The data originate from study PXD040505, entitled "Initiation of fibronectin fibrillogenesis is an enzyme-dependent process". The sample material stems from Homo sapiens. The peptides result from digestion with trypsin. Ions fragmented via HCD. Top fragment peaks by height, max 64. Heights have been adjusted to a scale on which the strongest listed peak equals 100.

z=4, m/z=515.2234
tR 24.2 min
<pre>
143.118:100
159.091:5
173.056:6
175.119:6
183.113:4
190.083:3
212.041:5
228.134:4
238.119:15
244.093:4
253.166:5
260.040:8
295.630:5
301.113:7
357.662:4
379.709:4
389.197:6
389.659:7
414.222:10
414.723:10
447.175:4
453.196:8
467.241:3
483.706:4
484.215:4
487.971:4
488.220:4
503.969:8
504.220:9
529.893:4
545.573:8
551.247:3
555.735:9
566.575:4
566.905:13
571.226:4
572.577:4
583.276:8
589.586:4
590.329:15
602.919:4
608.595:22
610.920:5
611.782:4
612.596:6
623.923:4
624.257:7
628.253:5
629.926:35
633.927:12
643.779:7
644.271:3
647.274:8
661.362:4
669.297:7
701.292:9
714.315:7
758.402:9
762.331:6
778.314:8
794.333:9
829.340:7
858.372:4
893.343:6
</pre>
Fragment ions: y1 +R = 175.119 | y3 +M[Oxidation]M = 453.196 | y4++ +H = 295.630 | y5 +G = 647.274 | y6 +M = 778.314 | y6++ = 389.659 | y7 +D = 893.343 | y7++ = 447.175 | y10++ +KQH = 643.779 | y11++ +D = 701.292 | y12++ +W = 794.333 | y12+++ = 529.893 | y13++ +Q = 858.372 | y13+++ = 572.577 | y14+++ +D = 610.920 | y15+++ +G = 629.926 | b2 +[Carbamidomethyl]-IG = 228.134 | b9++ = 583.276 | y3-CH4SO = 389.197 | y6-CH4SO = 714.315 | y6-CH4SO++ = 357.662 | y7-CH4SO = 829.340 | y9-NH3++ = 571.226 | y10-CH4SO++ = 611.782 | y11-CH4SO++ = 669.297 | y12-CH4SO++ = 762.331 | a1 = 143.118 | int(GD) = 173.056 | int(DQ) = 244.093 | int(GDQ) = 301.113 | immonium W = 159.091
Potential peptides:
* [Carbamidomethyl]-IGDQWDKQHDMGHM[Oxidation]MR	0.45
* [Carbamidomethyl]-IGDQWDKQHDMGHMM[Oxidation]R	0.35
Too few site-determining ions to place the modification firmly.